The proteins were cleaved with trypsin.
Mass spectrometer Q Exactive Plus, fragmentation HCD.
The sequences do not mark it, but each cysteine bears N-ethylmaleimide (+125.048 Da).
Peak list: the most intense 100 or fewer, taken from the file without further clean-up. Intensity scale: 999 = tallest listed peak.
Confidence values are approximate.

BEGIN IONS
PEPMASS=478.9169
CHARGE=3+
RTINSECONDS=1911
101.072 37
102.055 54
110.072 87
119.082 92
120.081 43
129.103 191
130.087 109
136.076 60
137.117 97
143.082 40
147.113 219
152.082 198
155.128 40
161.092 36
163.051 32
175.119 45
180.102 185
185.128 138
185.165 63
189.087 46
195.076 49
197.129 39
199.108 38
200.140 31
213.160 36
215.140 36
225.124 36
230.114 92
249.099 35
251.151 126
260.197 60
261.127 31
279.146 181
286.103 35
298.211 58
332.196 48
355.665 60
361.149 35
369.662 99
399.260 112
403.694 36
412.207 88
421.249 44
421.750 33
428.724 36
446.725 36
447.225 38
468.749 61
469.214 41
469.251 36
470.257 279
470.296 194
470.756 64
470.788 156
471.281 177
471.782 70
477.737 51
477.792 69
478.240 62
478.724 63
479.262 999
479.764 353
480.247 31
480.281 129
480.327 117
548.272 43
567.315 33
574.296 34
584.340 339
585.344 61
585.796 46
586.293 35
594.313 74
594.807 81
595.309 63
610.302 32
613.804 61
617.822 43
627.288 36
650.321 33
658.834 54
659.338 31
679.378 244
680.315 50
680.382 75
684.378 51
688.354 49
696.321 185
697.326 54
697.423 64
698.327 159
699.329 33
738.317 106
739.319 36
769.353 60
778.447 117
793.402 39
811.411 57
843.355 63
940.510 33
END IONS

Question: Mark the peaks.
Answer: y1 +R[Label:13C(6)15N(4)] (185.128), y2 +L (298.211), y3 +T (399.260), y4 +A (470.296), y5 +N (584.340), y6 +L (697.423), y8 +NE (940.510), b2 +TQ (230.114), b6 (738.317), b6++ (369.662), y5-NH3 (567.315), y10-H2O++ (594.313), y10-NH3++ (594.807), y11-NH3++ (658.834), b6-NH3++ (361.149), Q immonium (101.072), E immonium (102.055), H immonium (110.072), y5 iso1 (585.344), y10-NH3++ iso1 (595.309), y11-NH3++ iso1 (659.338), b6 iso1 (739.319)

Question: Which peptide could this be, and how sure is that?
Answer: TQQHNELNATLR[Label:13C(6)15N(4)], 0.99

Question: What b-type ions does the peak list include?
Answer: b2 and b6.

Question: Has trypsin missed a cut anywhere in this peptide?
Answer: No site was missed.